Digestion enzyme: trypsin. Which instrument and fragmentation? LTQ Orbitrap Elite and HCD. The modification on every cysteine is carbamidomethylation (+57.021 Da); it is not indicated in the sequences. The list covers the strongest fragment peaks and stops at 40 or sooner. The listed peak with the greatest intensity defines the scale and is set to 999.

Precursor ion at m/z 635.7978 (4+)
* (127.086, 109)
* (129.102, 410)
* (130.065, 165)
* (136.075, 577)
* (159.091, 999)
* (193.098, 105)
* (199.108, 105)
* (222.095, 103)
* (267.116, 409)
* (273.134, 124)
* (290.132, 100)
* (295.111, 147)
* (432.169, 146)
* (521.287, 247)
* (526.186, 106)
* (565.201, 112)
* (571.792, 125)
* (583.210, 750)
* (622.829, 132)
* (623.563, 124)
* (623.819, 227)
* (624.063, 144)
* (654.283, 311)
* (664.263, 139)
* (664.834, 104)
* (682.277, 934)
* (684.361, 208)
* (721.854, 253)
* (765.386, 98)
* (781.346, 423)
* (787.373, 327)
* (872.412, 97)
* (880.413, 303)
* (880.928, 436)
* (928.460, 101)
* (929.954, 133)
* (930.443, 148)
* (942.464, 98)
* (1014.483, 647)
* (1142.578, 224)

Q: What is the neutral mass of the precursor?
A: Neutral mass = 4 × (m/z − 1.00728) = 2539.162 Da.

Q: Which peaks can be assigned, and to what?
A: 159.091 Imm-W; 682.277 b7; 583.210 b6; 1014.483 y8; 136.075 Imm-Y; 781.346 b8; 129.102 y1-H2O; 787.373 y12^2; 654.283 a7; 880.413 y13^2; 721.854 y11^2; 521.287 y4; 1142.578 y9; 432.169 internal WMN; 664.263 b7-H2O; 929.954 y14^2; 571.792 y9^2; 565.201 b6-H2O; 526.186 b5; 664.834 y10^2

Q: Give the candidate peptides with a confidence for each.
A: HGTDDGVVWMNWKGSWYSMRK
Confidence: high, 99%

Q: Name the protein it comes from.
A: Fibrinogen beta chain (FGB, P02675), residues 459 to 479.

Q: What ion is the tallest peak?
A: The peak at m/z 159.091 comes from Imm-W, that is, the immonium ion of tryptophan.